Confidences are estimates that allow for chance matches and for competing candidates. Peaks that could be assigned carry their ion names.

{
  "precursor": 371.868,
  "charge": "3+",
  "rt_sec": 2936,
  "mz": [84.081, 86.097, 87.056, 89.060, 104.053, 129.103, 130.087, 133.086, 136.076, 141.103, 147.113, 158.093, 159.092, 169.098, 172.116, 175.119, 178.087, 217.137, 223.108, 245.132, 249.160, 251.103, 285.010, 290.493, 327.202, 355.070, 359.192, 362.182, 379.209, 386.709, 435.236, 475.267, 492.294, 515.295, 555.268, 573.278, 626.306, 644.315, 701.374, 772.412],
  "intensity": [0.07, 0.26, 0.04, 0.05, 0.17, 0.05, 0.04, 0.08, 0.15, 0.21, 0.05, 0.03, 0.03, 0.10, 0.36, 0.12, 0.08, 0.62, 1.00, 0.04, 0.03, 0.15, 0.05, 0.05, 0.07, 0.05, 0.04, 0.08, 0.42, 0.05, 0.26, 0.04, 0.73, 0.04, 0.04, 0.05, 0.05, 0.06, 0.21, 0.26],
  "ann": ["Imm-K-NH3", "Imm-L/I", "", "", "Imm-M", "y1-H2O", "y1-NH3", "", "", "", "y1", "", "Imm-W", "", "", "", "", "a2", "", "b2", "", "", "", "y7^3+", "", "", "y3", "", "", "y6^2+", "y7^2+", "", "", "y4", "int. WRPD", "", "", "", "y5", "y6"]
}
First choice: MIPAWRPDK [confident]
Calculated mass: 1112.5801 Da
Matched intensity: 36%
Bonds covered: 6 of 8
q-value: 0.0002
Source protein: Uronate isomerase (uxaC, D8DWI0)
Residues: 179-187
Species: Segatella baroniae
Stretches of unproven order: M1-I2, P7-D8

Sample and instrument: The biological material was derived from Segatella baroniae B14. Protease used: trypsin. For these measurements the instrument was Q Exactive HF and fragmentation was done by HCD.